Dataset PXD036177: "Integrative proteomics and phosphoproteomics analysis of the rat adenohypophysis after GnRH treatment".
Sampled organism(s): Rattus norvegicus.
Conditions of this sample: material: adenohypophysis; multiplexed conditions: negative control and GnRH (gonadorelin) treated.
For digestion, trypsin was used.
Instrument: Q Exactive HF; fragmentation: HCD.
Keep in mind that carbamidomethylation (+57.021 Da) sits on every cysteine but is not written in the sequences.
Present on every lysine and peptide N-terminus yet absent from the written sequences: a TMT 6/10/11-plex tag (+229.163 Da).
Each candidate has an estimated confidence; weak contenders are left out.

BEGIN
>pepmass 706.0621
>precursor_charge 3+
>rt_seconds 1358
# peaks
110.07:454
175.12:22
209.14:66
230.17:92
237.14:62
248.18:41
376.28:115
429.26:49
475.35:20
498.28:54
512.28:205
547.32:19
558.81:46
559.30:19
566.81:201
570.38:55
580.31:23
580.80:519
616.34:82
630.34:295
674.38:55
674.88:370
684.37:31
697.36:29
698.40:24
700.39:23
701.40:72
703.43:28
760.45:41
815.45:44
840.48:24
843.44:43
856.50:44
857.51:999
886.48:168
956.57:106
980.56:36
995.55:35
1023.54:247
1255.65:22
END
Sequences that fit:
1) VGSLDNAHHVPGGGNVK | 99%
Modifications: only the fixed ones
Calculated monoisotopic mass: 2115.1591 Da
Bonds covered: 10 of 16
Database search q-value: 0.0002
Source protein: Microtubule-associated protein 2 (Map2, P15146)
Residues: 1774-1790
Precursor neutral mass: 2115.164 Da
Residues whose order the peaks leave open: V1-D5, G13-N15
Assignments: [(110.07, "Imm-H"), (209.14, "internal HV-CO"), (230.17, "cleaved tag"), (237.14, "internal HV"), (376.28, "y1"), (429.26, "y7++"), (475.35, "y2"), (512.28, "b8++"), (547.32, "y9++"), (580.80, "b9++"), (630.34, "b10++"), (700.39, "prec-NH3+++"), (701.40, "b5"), (703.43, "y5"), (760.45, "y6"), (815.45, "b6"), (840.48, "y7-NH3"), (857.51, "y7"), (886.48, "b7"), (956.57, "y8"), (995.55, "a8"), (1023.54, "b8")]